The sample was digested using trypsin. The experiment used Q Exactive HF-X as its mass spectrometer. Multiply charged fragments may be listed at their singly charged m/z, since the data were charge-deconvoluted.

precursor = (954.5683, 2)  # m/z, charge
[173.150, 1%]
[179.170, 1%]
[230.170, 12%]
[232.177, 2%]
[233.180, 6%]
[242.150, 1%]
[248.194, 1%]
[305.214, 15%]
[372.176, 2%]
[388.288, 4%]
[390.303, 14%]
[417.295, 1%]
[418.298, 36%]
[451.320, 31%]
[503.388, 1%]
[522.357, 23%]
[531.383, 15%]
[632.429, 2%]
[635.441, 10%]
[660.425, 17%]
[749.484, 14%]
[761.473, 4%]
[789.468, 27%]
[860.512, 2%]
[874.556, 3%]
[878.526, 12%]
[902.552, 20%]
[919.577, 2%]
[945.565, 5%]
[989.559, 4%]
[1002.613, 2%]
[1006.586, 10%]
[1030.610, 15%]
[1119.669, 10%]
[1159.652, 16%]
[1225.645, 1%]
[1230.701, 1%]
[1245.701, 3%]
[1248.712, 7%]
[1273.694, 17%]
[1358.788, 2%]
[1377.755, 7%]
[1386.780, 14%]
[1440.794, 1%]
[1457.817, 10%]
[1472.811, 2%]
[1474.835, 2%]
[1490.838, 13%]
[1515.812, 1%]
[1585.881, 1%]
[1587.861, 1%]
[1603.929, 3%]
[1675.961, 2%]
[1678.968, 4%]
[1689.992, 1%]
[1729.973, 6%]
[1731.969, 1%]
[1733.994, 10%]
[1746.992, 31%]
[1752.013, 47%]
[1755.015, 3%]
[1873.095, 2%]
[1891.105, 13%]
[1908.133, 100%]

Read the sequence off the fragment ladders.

The precursor m/z of 954.5683 at charge 2+ translates to a neutral mass of 1907.122 Da.

Here is the y series, read from the C-terminus and starting from water plus a proton (19.018):
y1 451.320: +432.302 = K(+304.21)
y2 522.357: +71.037 = A
y3 635.441: +113.084 = L/I
y4 749.484: +114.043 = N
y5 878.526: +129.042 = E
y6 1006.586: +128.060 = Q
y7 1119.669: +113.083 = L/I
y8 1248.712: +129.043 = E
y9 1377.755: +129.043 = E
y10 1490.838: +113.083 = L/I
End of the y ladder to MH+: 417.29 = L/I with the terminal +304.21

b series, N-terminal end first, starting from the mass of a proton (1.007):
b1 418.298: +417.291 = L/I with the terminal +304.21
b2 531.383: +113.085 = L/I
b3 660.425: +129.042 = E
b4 789.468: +129.043 = E
b5 902.552: +113.084 = L/I
b6 1030.610: +128.058 = Q
b7 1159.652: +129.042 = E
b8 1273.694: +114.042 = N
b9 1386.780: +113.086 = L/I
b10 1457.817: +71.037 = A
What remains between the final b ion and the whole peptide (MH+, less water)? 432.30 = K(+304.21)

The peptide matched here is [TMTpro]-ILEELQENLAK[TMTpro]; its mass is calculated as 1907.122 Da. Telling L from I takes more than these masses.

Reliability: 0.99
Ion assignments:
ion	m/z
internal LQ	242.150
intact tag	305.214
internal LEE	372.176
a1	390.303
b1	418.298
y1	451.320
a2	503.388
y2	522.357
b2	531.383
a3	632.429
y3	635.441
b3	660.425
y4	749.484
a4	761.473
b4	789.468
y5-H2O	860.512
a5	874.556
y5	878.526
b5	902.552
parent-H2O(2+)	945.565
y6-NH3	989.559
a6	1002.613
y6	1006.586
b6	1030.610
y7	1119.669
b7	1159.652
y8-H2O	1230.701
a8	1245.701
y8	1248.712
b8	1273.694
a9	1358.788
y9	1377.755
b9	1386.780
b10-NH3	1440.794
b10	1457.817
y10	1490.838
parent	1908.133